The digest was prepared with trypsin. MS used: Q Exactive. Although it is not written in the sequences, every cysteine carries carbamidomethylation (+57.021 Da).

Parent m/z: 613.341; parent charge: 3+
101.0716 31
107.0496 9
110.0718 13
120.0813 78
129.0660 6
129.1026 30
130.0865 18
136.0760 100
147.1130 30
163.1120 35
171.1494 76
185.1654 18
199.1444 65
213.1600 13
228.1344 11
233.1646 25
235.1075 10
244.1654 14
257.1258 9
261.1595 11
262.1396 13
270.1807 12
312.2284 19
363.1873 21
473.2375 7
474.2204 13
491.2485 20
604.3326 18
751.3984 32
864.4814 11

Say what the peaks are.
immonium Q = 101.0716 | immonium F = 120.0813 | internal GA = 129.0660 | y1-H2O = 129.1026 | y1-NH3 = 130.0865 | immonium Y = 136.0760 | y1 = 147.1130 | a2 = 171.1494 | internal VL-CO = 185.1654 | b2 = 199.1444 | internal VL = 213.1600 | internal VGA = 228.1344 | internal LF-CO = 233.1646 | internal GAQ = 257.1258 | internal LF = 261.1595 | y2 = 262.1396 | internal LVG = 270.1807 | b3 = 312.2284 | y3 = 363.1873 | y4-H2O = 473.2375 | y4-NH3 = 474.2204 | y4 = 491.2485 | y5 = 604.3326 | y6 = 751.3984 | y7 = 864.4814

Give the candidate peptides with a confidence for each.
VVLVGAQSGYLFIQTDK [0.99]

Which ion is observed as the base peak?
What appears at m/z 136.0760 is immonium Y, namely the immonium ion of tyrosine.

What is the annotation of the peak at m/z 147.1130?
The m/z 147.1130 peak is y1, meaning the last residue (K), charge 1+.

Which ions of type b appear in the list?
b2 and b3.